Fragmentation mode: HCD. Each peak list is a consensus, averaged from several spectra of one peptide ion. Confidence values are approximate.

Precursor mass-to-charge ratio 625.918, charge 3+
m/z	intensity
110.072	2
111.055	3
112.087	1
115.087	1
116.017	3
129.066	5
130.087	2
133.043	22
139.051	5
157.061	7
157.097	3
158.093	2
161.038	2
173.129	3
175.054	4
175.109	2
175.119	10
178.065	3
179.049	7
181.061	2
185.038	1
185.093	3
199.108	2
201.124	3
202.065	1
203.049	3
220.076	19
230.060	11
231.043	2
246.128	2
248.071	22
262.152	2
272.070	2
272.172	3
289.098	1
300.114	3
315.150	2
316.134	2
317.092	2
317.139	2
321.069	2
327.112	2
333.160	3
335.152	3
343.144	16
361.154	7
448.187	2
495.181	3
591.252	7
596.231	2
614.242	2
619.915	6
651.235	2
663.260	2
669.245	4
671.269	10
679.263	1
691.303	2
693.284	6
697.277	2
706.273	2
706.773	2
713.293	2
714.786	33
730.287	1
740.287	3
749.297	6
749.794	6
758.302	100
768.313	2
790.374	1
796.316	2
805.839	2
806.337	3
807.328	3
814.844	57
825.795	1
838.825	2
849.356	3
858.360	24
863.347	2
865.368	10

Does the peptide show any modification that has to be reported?
Yes, this peptide has carbamidomethylation on C1, carbamidomethylation on C6, carbamidomethylation on C7, carbamidomethylation on C11 and carbamidomethylation on C12.

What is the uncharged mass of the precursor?
Neutral mass = 3 × (m/z − 1.00728) = 1874.732 Da.

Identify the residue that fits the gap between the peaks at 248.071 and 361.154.
Taking the difference yields 113.083, in agreement with leucine or isoleucine (L/I), residue mass 113.084.

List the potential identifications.
C[Carbamidomethyl]SISSC[Carbamidomethyl]C[Carbamidomethyl]RPSC[Carbamidomethyl]C[Carbamidomethyl]VSR, probability 0.99

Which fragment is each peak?
immonium R-NH3 (112.087), a1+ (133.043), int. PS-CO (157.097), y1-NH3+ (158.093), int. SI-CO (173.129), y1+ (175.119), int. PS (185.093), int. SI (201.124), a2+ (220.076), b2-H2O+ (230.060), b2+ (248.071), y2+ (262.152), int. C[Carbamidomethyl]R (317.139), int. C[Carbamidomethyl]C[Carbamidomethyl] (321.069), a3+ (333.160), b3-H2O+ (343.144), b3+ (361.154), b4+ (448.187), y9++ (591.252), prec-H2O+++ (619.915), b11-H2O++ (669.245), y10++ (671.269), y11-NH3++ (706.273), y11-NH3++ isotope (706.773), y11++ (714.786), y12-H2O++ (749.297), y12-NH3++ (749.794), y12++ (758.302), y6+ (768.313), y13-H2O++ (805.839), y13-NH3++ (806.337), y13++ (814.844), y14-H2O++ (849.356), y14++ (858.360), y7+ (865.368)

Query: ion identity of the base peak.
That peak, m/z 758.302, is y12++: the last 12 residues (SSCCRPSCCVSR), charge 2+.

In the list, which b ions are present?
b2, b3 and b4.

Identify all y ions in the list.
y1, y2, y6, y7, y9, y10, y11, y12, y13 and y14.

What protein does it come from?
Keratin-associated protein 4-6 (KRTAP4-6, Q9BYQ5), residues 109 to 123.